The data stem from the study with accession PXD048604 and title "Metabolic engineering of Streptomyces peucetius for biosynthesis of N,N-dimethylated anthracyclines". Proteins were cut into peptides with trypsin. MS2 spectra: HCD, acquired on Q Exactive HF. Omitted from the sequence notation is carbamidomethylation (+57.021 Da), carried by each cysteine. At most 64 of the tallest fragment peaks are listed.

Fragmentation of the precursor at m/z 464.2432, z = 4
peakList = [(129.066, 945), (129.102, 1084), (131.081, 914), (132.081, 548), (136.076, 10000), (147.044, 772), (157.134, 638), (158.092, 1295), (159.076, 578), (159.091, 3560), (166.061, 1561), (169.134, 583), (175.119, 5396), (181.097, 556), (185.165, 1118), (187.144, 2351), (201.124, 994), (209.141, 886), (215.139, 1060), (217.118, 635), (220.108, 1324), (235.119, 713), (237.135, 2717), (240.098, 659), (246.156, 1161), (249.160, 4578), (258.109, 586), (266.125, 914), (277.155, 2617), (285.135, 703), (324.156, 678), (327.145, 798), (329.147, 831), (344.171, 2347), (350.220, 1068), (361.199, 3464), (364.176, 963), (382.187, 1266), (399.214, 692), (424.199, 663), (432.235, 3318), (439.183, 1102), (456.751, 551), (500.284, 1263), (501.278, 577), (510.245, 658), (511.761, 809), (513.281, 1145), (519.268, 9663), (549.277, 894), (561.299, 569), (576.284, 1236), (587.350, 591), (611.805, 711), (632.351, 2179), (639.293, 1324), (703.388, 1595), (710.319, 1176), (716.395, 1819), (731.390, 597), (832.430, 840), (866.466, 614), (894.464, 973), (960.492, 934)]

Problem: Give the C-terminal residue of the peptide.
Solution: It is arginine (R).

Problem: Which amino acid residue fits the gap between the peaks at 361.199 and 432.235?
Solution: For a gap of 71.036, the match is alanine (A), with residue mass 71.037.

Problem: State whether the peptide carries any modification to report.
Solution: None to report.

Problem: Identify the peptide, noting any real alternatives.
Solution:
  YLVHPFHQEAISAWR	99%

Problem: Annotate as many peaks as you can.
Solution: 131.081: int SA-CO, 136.076: imm. Y, 158.092: y_1-NH3, 159.076: int SA, 159.091: imm. W, 175.119: y_1, 201.124: int IS, 209.141: int VH-CO, 235.119: int HP, 237.135: int VH, 240.098: int QE-H2O, 249.160: a_2, 258.109: int QE, 266.125: int HQ, 277.155: b_2, 285.135: int FH, 329.147: int QEA, 344.171: y_2-NH3, 350.220: int LVH, 361.199: y_2, 382.187: int HPF, 432.235: y_3, 510.245: int PFHQ, 511.761: b_8++, 513.281: b_4, 519.268: y_4, 549.277: y_9++, 576.284: b_9++, 611.805: b_10++, 632.351: y_5, 639.293: int PFHQE, 703.388: y_6, 832.430: y_7, 866.466: a_7, 894.464: b_7, 960.492: y_8

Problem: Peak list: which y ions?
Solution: y1, y2, y3, y4, y5, y6, y7, y8 and y9.

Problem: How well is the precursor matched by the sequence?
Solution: Referenced to the computed m/z of 464.2416, the error is +3.5 ppm.